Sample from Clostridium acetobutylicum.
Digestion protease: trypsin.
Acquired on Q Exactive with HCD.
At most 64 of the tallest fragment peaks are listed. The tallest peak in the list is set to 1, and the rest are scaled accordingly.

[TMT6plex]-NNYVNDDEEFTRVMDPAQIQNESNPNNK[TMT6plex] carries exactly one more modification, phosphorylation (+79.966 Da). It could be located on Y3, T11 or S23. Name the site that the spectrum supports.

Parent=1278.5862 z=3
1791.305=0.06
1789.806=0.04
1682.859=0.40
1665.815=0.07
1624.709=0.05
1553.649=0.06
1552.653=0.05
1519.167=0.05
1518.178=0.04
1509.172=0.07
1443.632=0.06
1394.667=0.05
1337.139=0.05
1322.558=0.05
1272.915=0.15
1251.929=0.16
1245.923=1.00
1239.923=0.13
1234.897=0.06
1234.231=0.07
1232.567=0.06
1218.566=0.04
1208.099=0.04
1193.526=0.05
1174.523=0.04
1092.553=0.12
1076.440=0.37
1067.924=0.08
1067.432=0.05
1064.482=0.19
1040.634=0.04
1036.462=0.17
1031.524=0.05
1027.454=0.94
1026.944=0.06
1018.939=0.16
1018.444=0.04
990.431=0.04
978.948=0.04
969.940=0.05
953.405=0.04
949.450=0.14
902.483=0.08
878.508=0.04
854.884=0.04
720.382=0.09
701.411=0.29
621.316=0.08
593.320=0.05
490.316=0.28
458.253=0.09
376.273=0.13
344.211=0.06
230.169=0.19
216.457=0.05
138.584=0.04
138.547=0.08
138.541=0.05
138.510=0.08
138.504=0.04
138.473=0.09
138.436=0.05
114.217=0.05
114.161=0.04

It sits on T11: [TMT6plex]-NNYVNDDEEFT[Phospho]RVMDPAQIQNESNPNNK[TMT6plex]. Looking at b4 at 720.382, b6 at 949.450 and b7 at 1064.482, the match is with T11, not with Y3. Placement on T11 fits b14++ at 1018.939, b15++ at 1076.440 and y13 at 1682.859; placement on S23 does not.

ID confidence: secure
Peak annotations:
* 1245.923 = parent-H3PO4+++
* 1027.454 = b15-H3PO4++
* 1682.859 = y13
* 1076.440 = b15++
* 701.411 = y4
* 490.316 = y2
* 1064.482 = b7
* 230.169 = tag ion
* 1018.939 = b14++
* 1272.915 = parent-NH3+++
* 949.450 = b6
* 376.273 = y1
* 1092.553 = y17++
* 458.253 = b2
* 720.382 = b4
* 902.483 = y6
* 1067.924 = b15-NH3++
* 621.316 = b3
* 1665.815 = y13-NH3
* 344.211 = b1
* 1553.649 = b11-H3PO4 iso1
* 1031.524 = y7
* 1193.526 = b8
* 1322.558 = b9
* 1552.653 = b11-H3PO4
* 593.320 = a3
* 969.940 = b14-H3PO4++
* 1067.432 = b15-H2O++
* 854.884 = b12-H3PO4++
* 1518.178 = b24-H3PO4++
* 953.405 = b13++